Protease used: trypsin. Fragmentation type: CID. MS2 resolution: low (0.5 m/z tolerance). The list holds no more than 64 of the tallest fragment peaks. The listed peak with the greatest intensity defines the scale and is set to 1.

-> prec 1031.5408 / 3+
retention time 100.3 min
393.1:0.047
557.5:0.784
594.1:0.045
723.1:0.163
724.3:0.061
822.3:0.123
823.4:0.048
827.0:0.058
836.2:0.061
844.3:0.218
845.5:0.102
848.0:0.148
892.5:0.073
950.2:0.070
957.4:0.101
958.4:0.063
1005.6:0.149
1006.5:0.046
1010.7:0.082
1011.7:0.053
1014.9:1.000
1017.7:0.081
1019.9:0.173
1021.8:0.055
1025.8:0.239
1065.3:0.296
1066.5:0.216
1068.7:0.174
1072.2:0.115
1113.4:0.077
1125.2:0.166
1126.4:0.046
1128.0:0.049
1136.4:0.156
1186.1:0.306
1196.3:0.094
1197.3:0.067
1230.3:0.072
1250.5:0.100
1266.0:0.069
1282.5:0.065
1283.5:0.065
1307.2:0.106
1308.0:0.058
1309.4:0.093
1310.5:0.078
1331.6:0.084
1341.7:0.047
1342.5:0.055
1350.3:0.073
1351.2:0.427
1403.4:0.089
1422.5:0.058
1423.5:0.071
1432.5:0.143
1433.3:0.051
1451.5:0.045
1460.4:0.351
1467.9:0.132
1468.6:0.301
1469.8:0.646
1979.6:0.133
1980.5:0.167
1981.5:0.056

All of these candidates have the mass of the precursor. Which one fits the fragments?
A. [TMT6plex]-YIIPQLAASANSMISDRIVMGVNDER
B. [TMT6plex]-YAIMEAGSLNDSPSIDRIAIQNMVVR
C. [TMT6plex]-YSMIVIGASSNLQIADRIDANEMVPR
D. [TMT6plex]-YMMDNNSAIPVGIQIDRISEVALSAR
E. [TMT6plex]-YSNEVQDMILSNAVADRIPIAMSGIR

E, namely [TMT6plex]-YSNEVQDMILSNAVADRIPIAMSGIR.

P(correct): 0.99
Peak identities: {"393.1": "b1", "557.5": "y16 3+ or y10 2+", "594.1": "b3", "723.1": "b4", "724.3": "b4 isotope", "822.3": "b5", "823.4": "b5 isotope", "836.2": "y16 2+", "844.3": "y8", "848.0": "b13 2+", "892.5": "y17 2+", "950.2": "b6", "957.4": "y9", "958.4": "y9 isotope", "1014.9": "y19 2+", "1065.3": "b7", "1068.7": "b17 2+", "1072.2": "y20 2+", "1113.4": "y10", "1125.2": "b18 2+", "1136.4": "y21 2+", "1186.1": "y22 2+", "1196.3": "b8", "1197.3": "b8 isotope", "1230.3": "b20 2+", "1250.5": "y23 2+", "1266.0": "b21 2+", "1282.5": "y12-NH3", "1283.5": "y12-NH3 isotope", "1307.2": "y24 2+", "1309.4": "b9", "1310.5": "b9 isotope", "1331.6": "b22 2+", "1341.7": "y25-H2O 2+", "1403.4": "b24 2+", "1422.5": "b10", "1469.8": "y14"}